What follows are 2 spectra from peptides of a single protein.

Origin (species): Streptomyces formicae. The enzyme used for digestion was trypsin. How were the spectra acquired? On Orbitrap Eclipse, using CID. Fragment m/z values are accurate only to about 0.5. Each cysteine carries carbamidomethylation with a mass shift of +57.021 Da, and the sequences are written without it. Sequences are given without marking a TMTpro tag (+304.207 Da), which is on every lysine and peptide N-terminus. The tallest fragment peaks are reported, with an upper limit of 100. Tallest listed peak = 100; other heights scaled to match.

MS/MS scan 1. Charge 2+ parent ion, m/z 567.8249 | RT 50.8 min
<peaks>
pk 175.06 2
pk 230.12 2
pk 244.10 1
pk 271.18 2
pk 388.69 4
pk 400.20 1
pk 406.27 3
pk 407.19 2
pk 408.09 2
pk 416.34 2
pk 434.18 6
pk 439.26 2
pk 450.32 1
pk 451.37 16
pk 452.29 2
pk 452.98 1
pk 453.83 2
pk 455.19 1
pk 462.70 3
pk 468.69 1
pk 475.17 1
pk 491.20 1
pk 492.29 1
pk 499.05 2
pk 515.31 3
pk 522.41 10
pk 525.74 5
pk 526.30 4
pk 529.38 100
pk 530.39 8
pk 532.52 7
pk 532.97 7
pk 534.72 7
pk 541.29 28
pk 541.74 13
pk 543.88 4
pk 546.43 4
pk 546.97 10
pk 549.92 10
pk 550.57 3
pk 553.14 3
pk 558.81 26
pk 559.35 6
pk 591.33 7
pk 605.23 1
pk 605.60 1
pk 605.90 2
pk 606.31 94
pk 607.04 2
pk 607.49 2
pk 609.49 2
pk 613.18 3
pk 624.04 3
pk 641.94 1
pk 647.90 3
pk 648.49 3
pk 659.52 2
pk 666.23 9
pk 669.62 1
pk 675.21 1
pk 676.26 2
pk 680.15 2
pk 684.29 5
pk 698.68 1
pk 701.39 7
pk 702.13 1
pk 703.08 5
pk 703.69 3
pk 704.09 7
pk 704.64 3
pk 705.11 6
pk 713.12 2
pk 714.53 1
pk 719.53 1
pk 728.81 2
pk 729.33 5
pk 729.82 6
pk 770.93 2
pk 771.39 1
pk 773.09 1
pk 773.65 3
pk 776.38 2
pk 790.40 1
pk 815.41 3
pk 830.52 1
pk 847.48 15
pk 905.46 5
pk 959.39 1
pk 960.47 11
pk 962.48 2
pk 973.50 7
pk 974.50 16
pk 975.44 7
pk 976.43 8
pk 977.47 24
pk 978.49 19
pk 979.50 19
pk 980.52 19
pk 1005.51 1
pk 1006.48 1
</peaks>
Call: EGDIGALR
Posterior probability: 99%
Annotated peaks: 529.38 y5, 606.31 b3, 558.81 parent-H2O++, 847.48 b6, 960.47 b7, 530.39 y5 M+1, 434.18 b1, 684.29 y7-NH3, 406.27 a1, 175.06 y1

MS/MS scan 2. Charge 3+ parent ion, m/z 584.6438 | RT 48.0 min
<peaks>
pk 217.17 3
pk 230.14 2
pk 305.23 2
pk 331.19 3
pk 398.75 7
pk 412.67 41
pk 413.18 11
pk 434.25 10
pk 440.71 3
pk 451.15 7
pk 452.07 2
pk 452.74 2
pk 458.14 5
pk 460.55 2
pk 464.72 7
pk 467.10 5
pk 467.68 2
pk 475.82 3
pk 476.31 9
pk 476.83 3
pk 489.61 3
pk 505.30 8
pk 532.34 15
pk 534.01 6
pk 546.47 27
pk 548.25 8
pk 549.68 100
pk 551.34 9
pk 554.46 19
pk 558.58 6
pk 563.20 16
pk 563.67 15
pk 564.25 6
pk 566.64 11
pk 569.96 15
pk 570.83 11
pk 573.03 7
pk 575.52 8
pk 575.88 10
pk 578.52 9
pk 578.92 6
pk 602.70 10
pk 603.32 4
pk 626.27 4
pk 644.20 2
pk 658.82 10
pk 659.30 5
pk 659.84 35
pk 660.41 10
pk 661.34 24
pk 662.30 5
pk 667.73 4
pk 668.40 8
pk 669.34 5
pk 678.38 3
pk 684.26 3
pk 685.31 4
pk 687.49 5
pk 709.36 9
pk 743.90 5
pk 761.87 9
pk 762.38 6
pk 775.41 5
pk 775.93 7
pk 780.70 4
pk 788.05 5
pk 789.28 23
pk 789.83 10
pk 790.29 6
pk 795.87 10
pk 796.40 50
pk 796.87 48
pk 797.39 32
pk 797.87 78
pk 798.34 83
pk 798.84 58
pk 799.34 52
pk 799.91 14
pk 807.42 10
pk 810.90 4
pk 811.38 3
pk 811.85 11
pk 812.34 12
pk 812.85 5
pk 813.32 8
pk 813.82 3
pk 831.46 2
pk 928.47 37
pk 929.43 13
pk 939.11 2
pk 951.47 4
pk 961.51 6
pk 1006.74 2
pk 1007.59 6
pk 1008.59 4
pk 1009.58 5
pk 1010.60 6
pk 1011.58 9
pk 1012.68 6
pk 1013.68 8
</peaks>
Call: EAYRPGLPQTCR
Posterior probability: 99%
Annotated peaks: 412.67 b4++, 928.47 y8, 659.84 y11++, 546.47 b7++, 661.34 y5, 789.28 b11++, 929.43 y8 M+1, 434.25 b1, 658.82 b9++, 807.42 b4-NH3, 709.36 b10++, 668.40 b3, 505.30 b2, 662.30 y5 M+1, 831.46 y7

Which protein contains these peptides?
Signal transduction response regulator (KY5_2257c, A0A291Q709).

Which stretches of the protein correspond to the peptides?
EGDIGALR (335-342), EAYRPGLPQTCR (825-836).

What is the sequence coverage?
20 of 1173 residues covered (2%).